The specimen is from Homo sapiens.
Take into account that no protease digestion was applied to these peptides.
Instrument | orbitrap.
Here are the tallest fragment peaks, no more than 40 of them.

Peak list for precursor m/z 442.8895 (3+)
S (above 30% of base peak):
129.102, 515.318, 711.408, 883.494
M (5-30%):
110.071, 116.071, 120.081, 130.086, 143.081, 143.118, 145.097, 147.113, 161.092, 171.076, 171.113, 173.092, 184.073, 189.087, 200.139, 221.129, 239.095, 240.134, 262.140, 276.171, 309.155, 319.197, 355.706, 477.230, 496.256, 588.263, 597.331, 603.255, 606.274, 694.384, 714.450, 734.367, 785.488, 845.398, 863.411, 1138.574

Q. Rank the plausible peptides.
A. STFKEKESQDK (99%)

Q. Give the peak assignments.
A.
| m/z | ion |
|---|---|
| 147.113 | y1 |
| 262.140 | y2 |
| 477.230 | y4 |
| 606.274 | y5 |
| 734.367 | y6 |
| 863.411 | y7 |
| 496.256 | y8^2 |
| 1138.574 | y9 |
| 189.087 | b2 |
| 129.102 | y1-H2O |
| 130.086 | y1-NH3 |
| 588.263 | y5-H2O |
| 845.398 | y7-H2O |
| 171.076 | b2-H2O |
| 161.092 | a2 |
| 120.081 | immonium F |
Apparently also in the isolation window: VAAKPVATK, charge 2, m/z 442.78; its peaks: b2 171.113, y3 319.197, y5 515.318, y7 714.450, y8 785.488